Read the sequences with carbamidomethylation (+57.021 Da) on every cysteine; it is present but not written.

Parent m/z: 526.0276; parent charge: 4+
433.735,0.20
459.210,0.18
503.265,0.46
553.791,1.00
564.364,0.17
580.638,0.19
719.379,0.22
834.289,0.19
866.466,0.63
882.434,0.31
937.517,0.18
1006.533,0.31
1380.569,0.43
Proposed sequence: SQKDIFYITGSSKEQLEK [about even, 60%]
Measured neutral mass: 2100.081 Da
Annotation:
503.265	y9^2
553.791	y10^2
719.379	b6
882.434	b7

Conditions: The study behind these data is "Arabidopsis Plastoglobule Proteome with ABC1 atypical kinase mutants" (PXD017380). Source organism: Arabidopsis thaliana. Conditions of this sample: strain: Col-0; time: 2.5 weeks growth; medium: soil, 16 hour photoperiod. The digest was prepared with trypsin. The peptides were measured on Q Exactive.